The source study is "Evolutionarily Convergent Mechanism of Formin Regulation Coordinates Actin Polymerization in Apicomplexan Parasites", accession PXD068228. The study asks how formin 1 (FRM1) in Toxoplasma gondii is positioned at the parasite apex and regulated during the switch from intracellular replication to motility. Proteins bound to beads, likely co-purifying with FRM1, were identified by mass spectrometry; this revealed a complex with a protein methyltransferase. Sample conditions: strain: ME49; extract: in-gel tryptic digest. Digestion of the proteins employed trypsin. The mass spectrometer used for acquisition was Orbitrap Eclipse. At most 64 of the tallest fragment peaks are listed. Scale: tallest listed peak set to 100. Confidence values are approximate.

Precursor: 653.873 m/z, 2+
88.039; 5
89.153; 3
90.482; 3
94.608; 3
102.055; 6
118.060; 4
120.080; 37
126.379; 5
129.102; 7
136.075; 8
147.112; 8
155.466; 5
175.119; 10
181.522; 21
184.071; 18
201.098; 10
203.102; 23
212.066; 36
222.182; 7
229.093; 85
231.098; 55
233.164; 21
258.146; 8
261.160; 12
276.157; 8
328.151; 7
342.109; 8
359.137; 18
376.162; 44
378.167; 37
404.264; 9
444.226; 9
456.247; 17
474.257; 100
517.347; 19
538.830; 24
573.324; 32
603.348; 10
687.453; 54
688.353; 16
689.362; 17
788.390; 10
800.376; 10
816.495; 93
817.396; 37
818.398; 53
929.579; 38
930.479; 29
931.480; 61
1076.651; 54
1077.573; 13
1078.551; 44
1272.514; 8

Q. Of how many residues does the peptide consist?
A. Length: 11 residues.

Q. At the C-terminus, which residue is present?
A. Arginine, symbol R.

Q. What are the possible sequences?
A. {"TEFIEGIITKR": "99%"}

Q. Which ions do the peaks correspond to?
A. 102.055 is imm. E | 120.080 is imm. F | 175.119 is y1 | 203.102 is a2 | 231.098 is b2 | 378.167 is b3 | 404.264 is y3 | 517.347 is y4 | 538.830 is y9 2+ | 603.348 is y10 2+ | 687.453 is y6 | 816.495 is y7 | 929.579 is y8 | 1076.651 is y9
Likely co-fragmented peptide: NNFLEDVPTEK (2+, m/z 653.32): 147.112 is y1 | 229.093 is b2 | 276.157 is y2 | 376.162 is b3 | 474.257 is y4 | 573.324 is y5 | 688.353 is y6 | 817.396 is y7 | 930.479 is y8